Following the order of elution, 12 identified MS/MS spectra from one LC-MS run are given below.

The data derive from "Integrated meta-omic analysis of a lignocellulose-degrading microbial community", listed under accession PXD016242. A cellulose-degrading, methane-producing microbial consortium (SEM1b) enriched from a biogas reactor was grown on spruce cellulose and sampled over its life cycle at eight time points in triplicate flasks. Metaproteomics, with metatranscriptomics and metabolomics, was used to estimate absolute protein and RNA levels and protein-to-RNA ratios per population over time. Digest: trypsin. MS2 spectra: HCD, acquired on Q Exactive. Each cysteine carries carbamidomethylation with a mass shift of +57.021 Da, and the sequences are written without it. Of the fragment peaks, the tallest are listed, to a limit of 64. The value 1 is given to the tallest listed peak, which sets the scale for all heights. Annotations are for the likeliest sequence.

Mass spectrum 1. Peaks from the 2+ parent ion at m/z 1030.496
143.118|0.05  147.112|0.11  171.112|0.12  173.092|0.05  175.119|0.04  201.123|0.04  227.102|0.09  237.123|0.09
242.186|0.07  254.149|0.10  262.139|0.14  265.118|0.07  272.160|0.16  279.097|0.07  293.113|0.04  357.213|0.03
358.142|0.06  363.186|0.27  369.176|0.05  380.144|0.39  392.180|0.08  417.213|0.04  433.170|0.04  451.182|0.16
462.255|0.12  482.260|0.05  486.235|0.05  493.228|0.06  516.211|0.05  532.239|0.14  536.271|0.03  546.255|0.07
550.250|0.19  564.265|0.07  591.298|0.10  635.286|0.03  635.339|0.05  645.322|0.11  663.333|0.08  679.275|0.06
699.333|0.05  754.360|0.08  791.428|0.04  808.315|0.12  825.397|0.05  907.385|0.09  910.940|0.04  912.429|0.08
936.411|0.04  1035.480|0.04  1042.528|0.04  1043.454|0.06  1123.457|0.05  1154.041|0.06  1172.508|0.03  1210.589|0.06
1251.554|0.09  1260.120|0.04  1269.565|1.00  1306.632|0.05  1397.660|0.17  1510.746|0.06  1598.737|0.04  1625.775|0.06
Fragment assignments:
a2: 143.118
y1: 147.112
b2: 171.112
internal-AT: 173.092
internal-VT: 201.123
internal-PE: 227.102
internal-TY-CO: 237.123
internal-LK: 242.186
b3-H2O: 254.149
y2: 262.139
internal-TY: 265.118
b3: 272.160
internal-YD: 279.097
internal-YE: 293.113
internal-DLK: 357.213
internal-PEM: 358.142
y3: 363.186
internal-TYD: 380.144
internal-YDL: 392.180
b4-H2O: 417.213
internal-ATYD: 451.182
y4: 462.255
internal-KPEM: 486.235
internal-TYDL: 493.228
internal-PEMSA: 516.211
b5-H2O: 532.239
b5: 550.250
y5: 591.298
y11 2+: 635.286
a6: 635.339
b6-H2O: 645.322
b6: 663.333
internal-PEMSAY: 679.275
y12 2+: 699.333
y6: 754.360
b7: 791.428
y7: 825.397
y8: 912.429
y10: 1172.508
y11-H2O: 1251.554
y11: 1269.565
b12: 1306.632
y12: 1397.660
y13: 1510.746
b14: 1598.737
y14: 1625.775
Assignment: VATYDLKPEMSAYEVTDK
Estimated probability: 99%
Other contenders: nothing close
Calculated monoisotopic mass: 2058.9820 Da
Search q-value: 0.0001
Measured neutral mass: 2058.977 Da

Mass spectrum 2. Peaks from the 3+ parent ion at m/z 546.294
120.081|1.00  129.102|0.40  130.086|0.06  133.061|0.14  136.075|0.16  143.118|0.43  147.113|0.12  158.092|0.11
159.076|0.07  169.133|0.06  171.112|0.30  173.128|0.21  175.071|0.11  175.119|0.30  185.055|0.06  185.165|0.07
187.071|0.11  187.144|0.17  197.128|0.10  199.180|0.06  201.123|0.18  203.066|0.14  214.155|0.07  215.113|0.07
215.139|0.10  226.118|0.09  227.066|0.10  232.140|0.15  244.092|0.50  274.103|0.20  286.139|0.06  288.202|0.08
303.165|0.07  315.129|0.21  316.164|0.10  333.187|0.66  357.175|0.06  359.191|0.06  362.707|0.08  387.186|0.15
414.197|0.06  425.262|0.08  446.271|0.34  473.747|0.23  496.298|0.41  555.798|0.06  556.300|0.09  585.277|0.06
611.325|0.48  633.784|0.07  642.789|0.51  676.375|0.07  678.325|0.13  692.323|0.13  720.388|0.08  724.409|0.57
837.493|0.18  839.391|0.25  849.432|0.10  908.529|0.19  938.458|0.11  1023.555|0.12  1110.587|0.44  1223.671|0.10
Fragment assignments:
a2: 143.118
y1-NH3: 158.092
b2: 171.112
y1: 175.119
internal-SDA: 274.103
b3: 286.139
y2: 288.202
internal-ADQ: 315.129
internal-DQI: 357.175
y6 2+: 362.707
internal-ISDA: 387.186
b4: 414.197
y3: 425.262
y4: 496.298
y10 2+: 555.798
y5: 611.325
y12 2+: 676.375
y6: 724.409
y7: 837.493
y8: 908.529
y9: 1023.555
y10: 1110.587
y11: 1223.671
Assignment: VADQISDAILDAHLR
Estimated probability: 99%
Other contenders: nothing close
Calculated monoisotopic mass: 1635.8580 Da
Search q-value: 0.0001
Measured neutral mass: 1635.860 Da

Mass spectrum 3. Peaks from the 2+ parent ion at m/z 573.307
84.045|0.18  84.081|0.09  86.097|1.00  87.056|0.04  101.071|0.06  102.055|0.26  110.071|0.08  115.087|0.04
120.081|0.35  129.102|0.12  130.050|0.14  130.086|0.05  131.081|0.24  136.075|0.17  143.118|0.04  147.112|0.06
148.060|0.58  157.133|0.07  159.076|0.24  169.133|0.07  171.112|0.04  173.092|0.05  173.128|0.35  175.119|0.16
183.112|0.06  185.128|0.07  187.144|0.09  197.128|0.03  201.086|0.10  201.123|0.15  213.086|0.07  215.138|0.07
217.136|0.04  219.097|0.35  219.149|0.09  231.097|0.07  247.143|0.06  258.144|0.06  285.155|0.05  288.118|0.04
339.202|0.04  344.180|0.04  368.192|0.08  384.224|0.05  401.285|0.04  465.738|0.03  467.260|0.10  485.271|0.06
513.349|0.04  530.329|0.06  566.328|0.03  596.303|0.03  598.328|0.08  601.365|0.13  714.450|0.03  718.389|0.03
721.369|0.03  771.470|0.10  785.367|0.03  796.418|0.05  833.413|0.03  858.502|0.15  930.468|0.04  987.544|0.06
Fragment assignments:
imm(E-H2O): 84.045
imm(L/I): 86.097
imm(E): 102.055
a2: 131.081
b2: 159.076
y1: 175.119
internal-SGL: 258.144
b3: 288.118
y3: 401.285
y9-H2O 2+: 485.271
y4: 530.329
y5: 601.365
y6: 714.450
y7: 771.470
y8: 858.502
y9: 987.544
Assignment: SAESGLAELLR
Estimated probability: 90%
Other contenders: nothing close
Calculated monoisotopic mass: 1144.6088 Da
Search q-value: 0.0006
Measured neutral mass: 1144.599 Da

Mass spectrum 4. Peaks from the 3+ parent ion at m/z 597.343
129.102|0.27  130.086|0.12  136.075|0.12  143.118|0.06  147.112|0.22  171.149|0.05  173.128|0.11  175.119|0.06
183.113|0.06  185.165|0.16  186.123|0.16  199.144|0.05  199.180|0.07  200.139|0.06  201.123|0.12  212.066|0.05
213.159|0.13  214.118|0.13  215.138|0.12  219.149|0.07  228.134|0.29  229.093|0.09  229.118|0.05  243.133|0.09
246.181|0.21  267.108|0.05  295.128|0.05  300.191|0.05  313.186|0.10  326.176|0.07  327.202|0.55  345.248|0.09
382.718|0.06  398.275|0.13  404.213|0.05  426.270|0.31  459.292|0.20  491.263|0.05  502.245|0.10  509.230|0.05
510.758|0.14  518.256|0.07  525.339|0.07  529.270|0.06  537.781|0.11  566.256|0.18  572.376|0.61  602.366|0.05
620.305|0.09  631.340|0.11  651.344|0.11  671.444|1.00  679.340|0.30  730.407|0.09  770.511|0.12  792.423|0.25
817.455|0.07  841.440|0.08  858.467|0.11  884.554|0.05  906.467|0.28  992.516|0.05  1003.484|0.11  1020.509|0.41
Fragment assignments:
y1-H2O: 129.102
y1-NH3: 130.086
y1: 147.112
internal-VV-CO: 171.149
y3 2+: 173.128
internal-VL-CO: 185.165
internal-NV-CO: 186.123
internal-VV: 199.144
internal-LN-CO: 200.139
internal-VL: 213.159
internal-NV: 214.118
a2: 215.138
internal-LN: 228.134
internal-NN: 229.093
b2: 243.133
y2: 246.181
internal-EH: 267.108
internal-NVV: 313.186
internal-VLN: 327.202
y3: 345.248
internal-NVVL: 426.270
y4: 459.292
b9-NH3 2+: 502.245
b4: 509.230
b9 2+: 510.758
b5: 566.256
y5: 572.376
a6: 651.344
y6: 671.444
b6: 679.340
y7: 770.511
b7: 792.423
y8: 884.554
b8: 906.467
a9: 992.516
b9-NH3: 1003.484
b9: 1020.509
Assignment: LEEHGLLNNVVLNVVK
Estimated probability: 99%
Other contenders: nothing close
Calculated monoisotopic mass: 1789.0098 Da
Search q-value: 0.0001
Measured neutral mass: 1789.007 Da

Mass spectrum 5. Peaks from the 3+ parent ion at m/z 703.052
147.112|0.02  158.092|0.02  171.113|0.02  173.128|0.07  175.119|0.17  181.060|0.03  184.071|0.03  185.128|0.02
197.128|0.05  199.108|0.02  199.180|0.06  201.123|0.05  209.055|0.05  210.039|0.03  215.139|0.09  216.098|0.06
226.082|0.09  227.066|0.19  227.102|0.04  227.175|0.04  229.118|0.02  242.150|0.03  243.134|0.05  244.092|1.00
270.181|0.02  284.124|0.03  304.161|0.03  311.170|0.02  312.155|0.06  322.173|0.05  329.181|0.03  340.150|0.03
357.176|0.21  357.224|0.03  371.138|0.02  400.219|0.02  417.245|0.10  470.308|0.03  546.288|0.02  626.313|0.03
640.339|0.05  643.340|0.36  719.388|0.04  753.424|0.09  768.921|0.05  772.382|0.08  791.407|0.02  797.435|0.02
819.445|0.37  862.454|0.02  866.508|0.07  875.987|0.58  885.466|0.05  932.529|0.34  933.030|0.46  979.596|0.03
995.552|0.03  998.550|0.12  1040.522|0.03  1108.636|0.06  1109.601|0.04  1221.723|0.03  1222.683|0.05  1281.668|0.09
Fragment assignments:
y1-NH3: 158.092
internal-TV-CO: 173.128
y1: 175.119
internal-IT-H2O: 197.128
internal-EP-CO: 199.108
internal-II-CO: 199.180
internal-TV: 201.123
internal-IT: 215.139
a2: 216.098
b2-H2O: 226.082
b2-NH3: 227.066
internal-EP: 227.102
internal-II: 227.175
internal-DL: 229.118
internal-QI: 242.150
internal-LE: 243.134
b2: 244.092
internal-PAD: 284.124
y2: 304.161
y5 2+: 322.173
a3: 329.181
b3-NH3: 340.150
b3: 357.176
internal-TVR: 357.224
y3-NH3: 400.219
y3: 417.245
internal-ITVR: 470.308
y4: 546.288
y5-NH3: 626.313
y5: 643.340
y12 2+: 719.388
y13 2+: 768.921
y6: 772.382
y14 2+: 819.445
y15 2+: 875.987
y7: 885.466
y16 2+: 932.529
y16 2+ isotope: 933.030
y8: 998.550
b10: 1109.601
b11: 1222.683
y11: 1281.668
Assignment: DQIITVRPADLLEPELER
Estimated probability: 99%
Other contenders: nothing close
Calculated monoisotopic mass: 2106.1321 Da
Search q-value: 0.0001
Measured neutral mass: 2106.134 Da

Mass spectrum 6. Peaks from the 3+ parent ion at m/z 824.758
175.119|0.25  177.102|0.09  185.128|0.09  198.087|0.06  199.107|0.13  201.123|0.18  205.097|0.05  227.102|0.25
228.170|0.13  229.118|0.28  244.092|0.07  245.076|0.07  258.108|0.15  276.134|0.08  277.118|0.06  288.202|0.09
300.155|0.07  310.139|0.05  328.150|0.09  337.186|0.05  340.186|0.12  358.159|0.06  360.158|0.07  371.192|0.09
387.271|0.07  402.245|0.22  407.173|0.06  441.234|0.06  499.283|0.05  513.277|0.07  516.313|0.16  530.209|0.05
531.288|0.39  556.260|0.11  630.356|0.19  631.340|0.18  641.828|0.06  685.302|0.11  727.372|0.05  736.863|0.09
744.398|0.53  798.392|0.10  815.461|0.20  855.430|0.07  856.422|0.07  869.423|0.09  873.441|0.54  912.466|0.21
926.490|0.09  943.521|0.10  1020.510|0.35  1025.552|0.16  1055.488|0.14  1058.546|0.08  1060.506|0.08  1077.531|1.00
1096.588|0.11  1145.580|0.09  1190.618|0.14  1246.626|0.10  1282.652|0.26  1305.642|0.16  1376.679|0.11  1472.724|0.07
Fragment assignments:
y1: 175.119
internal-GF-CO: 177.102
internal-LA: 185.128
internal-PE-CO: 199.107
internal-DL-CO: 201.123
internal-GF: 205.097
internal-PE: 227.102
b2: 228.170
internal-DL: 229.118
internal-EN: 244.092
internal-DE: 245.076
internal-AAD: 258.108
internal-FE: 277.118
y2: 288.202
internal-ADL: 300.155
internal-PEL: 340.186
internal-DEL: 358.159
internal-LAAD: 371.192
y3: 402.245
internal-PELT: 441.234
b9 2+: 513.277
y4: 531.288
internal-PELTD: 556.260
y5: 630.356
b12 2+: 641.828
internal-PELTDE: 685.302
y6-NH3: 727.372
y6: 744.398
y7-H2O: 855.430
y7-NH3: 856.422
y7: 873.441
b8: 912.466
y8: 1020.510
b9: 1025.552
y9-NH3: 1060.506
y9: 1077.531
b10: 1096.588
y10: 1190.618
b12: 1282.652
y11: 1305.642
y12: 1376.679
Assignment: VKPELTDELAADLGFENVENLR
Estimated probability: 99%
Other contenders: nothing close
Calculated monoisotopic mass: 2471.2544 Da
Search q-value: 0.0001
Measured neutral mass: 2471.252 Da

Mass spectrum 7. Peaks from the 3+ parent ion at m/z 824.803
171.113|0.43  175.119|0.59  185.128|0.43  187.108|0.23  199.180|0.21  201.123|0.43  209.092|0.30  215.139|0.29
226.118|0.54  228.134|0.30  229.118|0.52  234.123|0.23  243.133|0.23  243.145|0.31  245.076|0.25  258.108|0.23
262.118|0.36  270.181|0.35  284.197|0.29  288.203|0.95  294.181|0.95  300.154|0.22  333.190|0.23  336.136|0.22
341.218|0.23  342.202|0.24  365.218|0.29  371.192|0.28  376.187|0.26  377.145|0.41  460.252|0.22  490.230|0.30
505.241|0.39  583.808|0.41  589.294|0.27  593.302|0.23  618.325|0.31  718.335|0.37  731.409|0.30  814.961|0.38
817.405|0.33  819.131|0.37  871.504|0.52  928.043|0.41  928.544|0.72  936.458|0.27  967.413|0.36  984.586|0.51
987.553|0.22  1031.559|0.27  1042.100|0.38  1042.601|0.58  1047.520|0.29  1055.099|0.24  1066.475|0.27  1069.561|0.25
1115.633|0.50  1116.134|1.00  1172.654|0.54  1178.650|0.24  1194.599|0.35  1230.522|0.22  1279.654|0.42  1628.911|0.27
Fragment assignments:
b2-NH3: 226.118
b2: 243.145
y2: 294.181
internal-LLN: 341.218
internal-DLL: 342.202
y3: 365.218
internal-FDL: 376.187
internal-NFD: 377.145
internal-NFDL: 490.230
b4: 505.241
y5: 593.302
b5: 618.325
b6: 731.409
y14 2+: 814.961
p-NH3 3+: 819.131
y15 2+: 871.504
y16 2+: 928.043
y16 2+ isotope: 928.544
y17 2+: 984.586
y9: 1031.559
y18 2+: 1042.100
y18 2+ isotope: 1042.601
y19 2+: 1115.633
y19 2+ isotope: 1116.134
y20 2+: 1172.654
y14: 1628.911
Assignment: KNFDLLLNIITRPVLENNAFK
Estimated probability: 99%
Other contenders: nothing close
Calculated monoisotopic mass: 2471.3900 Da
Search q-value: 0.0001
Measured neutral mass: 2471.387 Da
Looks chimeric with: VALVFLCDAYDEEEVEEGDIR (3+), giving b2 171.113, y1 175.119, b3 284.197, y2 288.203, y4 460.252, y5 589.294, y6 718.335, y7 817.405

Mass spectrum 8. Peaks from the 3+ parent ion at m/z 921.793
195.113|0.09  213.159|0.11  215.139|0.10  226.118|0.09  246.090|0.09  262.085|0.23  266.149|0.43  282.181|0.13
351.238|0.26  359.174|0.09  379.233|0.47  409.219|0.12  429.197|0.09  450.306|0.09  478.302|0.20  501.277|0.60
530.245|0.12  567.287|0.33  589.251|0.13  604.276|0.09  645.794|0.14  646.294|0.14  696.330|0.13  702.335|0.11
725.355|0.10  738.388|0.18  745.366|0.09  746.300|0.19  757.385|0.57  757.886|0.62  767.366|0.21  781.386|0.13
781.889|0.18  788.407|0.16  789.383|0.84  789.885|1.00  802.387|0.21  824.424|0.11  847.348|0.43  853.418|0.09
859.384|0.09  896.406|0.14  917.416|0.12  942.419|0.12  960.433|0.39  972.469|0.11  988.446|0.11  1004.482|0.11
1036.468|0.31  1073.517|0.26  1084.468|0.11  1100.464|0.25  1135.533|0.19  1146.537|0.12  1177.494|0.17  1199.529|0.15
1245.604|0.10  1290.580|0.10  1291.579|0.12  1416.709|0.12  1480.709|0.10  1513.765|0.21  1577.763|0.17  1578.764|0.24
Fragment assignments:
internal-PPA: 266.149
internal-PAI: 282.181
internal-IPPA: 379.233
y3: 409.219
internal-PTTE: 429.197
internal-PPAIV: 478.302
b5: 530.245
y5: 567.287
y6: 696.330
y15-CH4SO 2+: 757.385
y15-CH4SO 2+ isotope: 757.886
y7: 767.366
y15 2+: 789.383
y15 2+ isotope: 789.885
b8: 847.348
y8: 896.406
b9-H2O: 942.419
b9: 960.433
y10-CH4SO: 1036.468
b10: 1073.517
y10: 1100.464
y11-CH4SO: 1135.533
y11: 1199.529
y14-CH4SO: 1416.709
y14: 1480.709
y15-CH4SO: 1513.765
y15: 1577.763
y15 isotope: 1578.764
Assignment: TPTTEMADIIIPPAIVGM(ox)EAEGTAYR
Estimated probability: 99%
Other contenders: nothing close
Calculated monoisotopic mass: 2762.3507 Da
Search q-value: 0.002
Measured neutral mass: 2762.357 Da

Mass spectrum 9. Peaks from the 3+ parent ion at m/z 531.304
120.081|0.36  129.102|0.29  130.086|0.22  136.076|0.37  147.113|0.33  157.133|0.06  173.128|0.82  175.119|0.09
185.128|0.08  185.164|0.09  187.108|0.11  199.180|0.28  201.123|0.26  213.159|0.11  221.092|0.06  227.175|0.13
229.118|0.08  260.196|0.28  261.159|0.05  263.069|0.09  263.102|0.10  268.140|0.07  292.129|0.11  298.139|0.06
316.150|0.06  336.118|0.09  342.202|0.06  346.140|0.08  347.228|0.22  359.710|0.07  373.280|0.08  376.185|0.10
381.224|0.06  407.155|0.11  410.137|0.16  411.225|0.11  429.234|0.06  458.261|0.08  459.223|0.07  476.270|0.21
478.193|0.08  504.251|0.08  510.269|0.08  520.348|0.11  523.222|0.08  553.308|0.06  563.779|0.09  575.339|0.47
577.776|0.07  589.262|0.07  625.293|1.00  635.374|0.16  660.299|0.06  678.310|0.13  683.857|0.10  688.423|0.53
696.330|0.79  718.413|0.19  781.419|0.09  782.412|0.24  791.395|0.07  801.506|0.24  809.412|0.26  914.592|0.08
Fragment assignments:
y1-H2O: 129.102
y1-NH3: 130.086
imm(Y): 136.076
y1: 147.113
a2: 173.128
b2: 201.123
y2: 260.196
internal-YGA: 292.129
internal-VES-H2O: 298.139
internal-VES: 316.150
internal-DYG: 336.118
internal-IVE: 342.202
y3: 347.228
internal-ADYG: 407.155
internal-IVES: 429.234
y4-H2O: 458.261
y4: 476.270
y5: 575.339
b6-H2O: 589.262
b7-H2O: 660.299
b7: 678.310
y6: 688.423
b8: 791.395
y7: 801.506
y8: 914.592
Assignment: SIADYGAIIIVESLK
Estimated probability: 98%
Other contenders: nothing close
Calculated monoisotopic mass: 1590.8869 Da
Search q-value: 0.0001
Measured neutral mass: 1590.890 Da

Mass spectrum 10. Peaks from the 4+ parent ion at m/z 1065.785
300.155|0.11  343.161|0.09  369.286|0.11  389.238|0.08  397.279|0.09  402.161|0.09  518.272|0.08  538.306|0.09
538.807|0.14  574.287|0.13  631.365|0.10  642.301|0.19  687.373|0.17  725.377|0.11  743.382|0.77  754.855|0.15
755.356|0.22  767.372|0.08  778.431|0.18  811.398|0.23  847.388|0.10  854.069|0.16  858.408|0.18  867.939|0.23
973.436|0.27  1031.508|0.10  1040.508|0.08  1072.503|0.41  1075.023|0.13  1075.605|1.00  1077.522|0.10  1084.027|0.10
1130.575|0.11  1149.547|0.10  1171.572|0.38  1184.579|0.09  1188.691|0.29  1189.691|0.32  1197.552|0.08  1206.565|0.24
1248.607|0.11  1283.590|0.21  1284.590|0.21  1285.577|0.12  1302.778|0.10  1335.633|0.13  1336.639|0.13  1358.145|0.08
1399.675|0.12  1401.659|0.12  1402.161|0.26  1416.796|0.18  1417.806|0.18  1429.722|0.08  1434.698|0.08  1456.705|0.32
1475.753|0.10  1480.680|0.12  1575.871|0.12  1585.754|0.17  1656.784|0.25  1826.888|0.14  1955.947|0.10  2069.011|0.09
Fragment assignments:
internal-ADI: 300.155
y3: 389.238
y9 2+: 538.306
internal-PTVFE: 574.287
y5: 631.365
b11 2+: 642.301
internal-PTVFEI: 687.373
b7-CH4SO: 725.377
b14 2+: 754.855
b14 2+ isotope: 755.356
y6: 778.431
b15 2+: 811.398
b16 2+: 867.939
y9: 1075.605
y22 2+: 1184.579
y10: 1188.691
y10 isotope: 1189.691
b23-NH3 2+: 1197.552
b11: 1283.590
b11 isotope: 1284.590
y12: 1416.796
y12 isotope: 1417.806
Assignment: VGIDKM(ox)EEHLDPGALLGTADSMNFGASADILPTVFEILEK
Estimated probability: 90%
Other contenders: nothing close
Calculated monoisotopic mass: 4259.1018 Da
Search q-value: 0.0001
Measured neutral mass: 4259.111 Da

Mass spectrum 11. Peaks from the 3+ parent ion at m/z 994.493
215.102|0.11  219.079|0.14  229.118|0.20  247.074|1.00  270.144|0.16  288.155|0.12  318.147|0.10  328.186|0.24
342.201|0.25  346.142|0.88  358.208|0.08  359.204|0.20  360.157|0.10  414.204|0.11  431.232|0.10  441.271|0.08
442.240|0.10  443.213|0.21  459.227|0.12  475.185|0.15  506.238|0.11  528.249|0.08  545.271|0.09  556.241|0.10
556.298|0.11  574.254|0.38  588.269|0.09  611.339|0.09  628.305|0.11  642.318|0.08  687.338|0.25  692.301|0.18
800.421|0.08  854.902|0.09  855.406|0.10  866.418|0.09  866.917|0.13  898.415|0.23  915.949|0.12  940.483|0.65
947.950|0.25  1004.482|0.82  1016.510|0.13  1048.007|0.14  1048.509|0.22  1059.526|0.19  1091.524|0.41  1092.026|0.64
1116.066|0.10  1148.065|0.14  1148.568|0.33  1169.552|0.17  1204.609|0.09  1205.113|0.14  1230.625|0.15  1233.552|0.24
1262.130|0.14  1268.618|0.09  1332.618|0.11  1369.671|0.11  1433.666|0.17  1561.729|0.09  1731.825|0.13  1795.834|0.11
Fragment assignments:
internal-DV: 215.102
a2: 219.079
internal-LD: 229.118
b2: 247.074
internal-LSS-H2O: 270.144
internal-LSS: 288.155
y5 2+: 318.147
internal-DVL: 328.186
internal-LDL: 342.201
b3: 346.142
y3: 359.204
a4: 431.232
internal-VLDL: 441.271
y4-CH4SO: 442.240
internal-DVLD: 443.213
b4: 459.227
y4: 506.238
b5-H2O: 556.241
b5: 574.254
y6-CH4SO: 628.305
b6: 687.338
y6: 692.301
b7: 800.421
y15 2+: 854.902
y15 2+ isotope: 855.406
y16-CH4SO 2+: 866.418
y16-CH4SO 2+ isotope: 866.917
y16 2+: 898.415
y17-CH4SO 2+: 915.949
y9-CH4SO: 940.483
y17 2+: 947.950
y9: 1004.482
y19 2+: 1048.007
y19 2+ isotope: 1048.509
y20-CH4SO 2+: 1059.526
y20 2+: 1091.524
y20 2+ isotope: 1092.026
y21-CH4SO 2+: 1116.066
y21 2+: 1148.065
y21 2+ isotope: 1148.568
y11-CH4SO: 1169.552
y22 2+: 1204.609
y22 2+ isotope: 1205.113
y11: 1233.552
y23 2+: 1262.130
y12-CH4SO: 1268.618
y12: 1332.618
y13-CH4SO: 1369.671
y13: 1433.666
y14: 1561.729
y16-CH4SO: 1731.825
y16: 1795.834
Assignment: MDVLDLLSSLVSFQTVNDPSKGEM(ox)PSR
Estimated probability: 99%
Other contenders: nothing close
Calculated monoisotopic mass: 2980.4522 Da
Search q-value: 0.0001
Measured neutral mass: 2980.457 Da

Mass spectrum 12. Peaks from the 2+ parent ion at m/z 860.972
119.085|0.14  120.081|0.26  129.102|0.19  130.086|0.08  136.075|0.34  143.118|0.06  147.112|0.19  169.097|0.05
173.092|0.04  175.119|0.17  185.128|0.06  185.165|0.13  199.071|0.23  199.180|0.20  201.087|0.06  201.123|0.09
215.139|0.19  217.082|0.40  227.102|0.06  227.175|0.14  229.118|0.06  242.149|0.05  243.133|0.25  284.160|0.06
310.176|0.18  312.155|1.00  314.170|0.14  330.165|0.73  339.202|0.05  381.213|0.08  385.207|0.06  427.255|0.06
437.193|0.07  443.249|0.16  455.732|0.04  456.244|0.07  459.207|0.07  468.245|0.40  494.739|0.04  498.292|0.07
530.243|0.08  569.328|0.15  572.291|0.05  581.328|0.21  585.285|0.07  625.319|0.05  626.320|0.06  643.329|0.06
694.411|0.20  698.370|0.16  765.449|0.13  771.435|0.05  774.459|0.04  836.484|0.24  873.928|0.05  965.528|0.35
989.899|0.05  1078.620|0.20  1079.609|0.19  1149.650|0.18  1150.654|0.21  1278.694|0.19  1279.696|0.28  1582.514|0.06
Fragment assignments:
y1-H2O: 129.102
y1-NH3: 130.086
imm(Y): 136.075
y1: 147.112
internal-EA-CO: 173.092
internal-AI: 185.128
b2-H2O: 199.071
internal-LI-CO: 199.180
internal-EA: 201.087
internal-IS: 201.123
internal-TL: 215.139
b2: 217.082
internal-LI: 227.175
internal-IE: 243.133
y2: 310.176
b3-H2O: 312.155
internal-IEA: 314.170
b3: 330.165
y3: 381.213
internal-AIEA: 385.207
internal-LIEA: 427.255
b4: 443.249
y4: 468.245
b5: 572.291
y5: 581.328
b6-H2O: 625.319
b6: 643.329
y6: 694.411
y7: 765.449
y8: 836.484
y9: 965.528
y10: 1078.620
y11: 1149.650
y11 isotope: 1150.654
y12: 1278.694
y12 isotope: 1279.696
Assignment: DTLIEAIEAALISAYK
Estimated probability: 99%
Other contenders: nothing close
Calculated monoisotopic mass: 1719.9295 Da
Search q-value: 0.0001
Measured neutral mass: 1719.929 Da